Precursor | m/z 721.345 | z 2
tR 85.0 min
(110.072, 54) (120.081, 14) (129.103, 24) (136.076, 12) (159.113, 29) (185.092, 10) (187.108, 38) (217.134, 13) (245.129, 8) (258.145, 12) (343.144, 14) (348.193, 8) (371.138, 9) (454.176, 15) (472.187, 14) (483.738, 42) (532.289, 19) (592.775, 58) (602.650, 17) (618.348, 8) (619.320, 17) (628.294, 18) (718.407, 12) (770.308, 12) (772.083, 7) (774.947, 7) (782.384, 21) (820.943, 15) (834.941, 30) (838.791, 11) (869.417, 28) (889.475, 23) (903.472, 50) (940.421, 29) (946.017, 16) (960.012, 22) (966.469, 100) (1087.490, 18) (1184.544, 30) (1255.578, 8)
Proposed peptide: SVAPFGLC[Carbamidomethyl]FN[Deamidated]SNK, 90%; else SVAPFGLC[Carbamidomethyl]FNSN[Deamidated]K, 5%
The doubt is over which residue is modified.
Calculated monoisotopic mass: 1440.6708 Da
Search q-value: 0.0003
Observed mass: 1440.675 Da
Order not shown by the fragments: S1-V2, G6-L7, C8-K13
Fragment annotation, taking the likeliest candidate: y6 (770.308), y8 (940.421), y9 (1087.490), y10 (1184.544), y10++ (592.775), y11 (1255.578), y11++ (628.294), b2 (187.108), b3 (258.145), y1-H2O (129.103), a2 (159.113), imm F (120.081)

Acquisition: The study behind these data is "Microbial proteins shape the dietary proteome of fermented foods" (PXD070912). Sample details: material: tempeh; extract: SDS lysate, S-Trap tryptic peptides. The proteins were cleaved with trypsin. Instrument: Orbitrap Exploris 480 (fragmentation by HCD).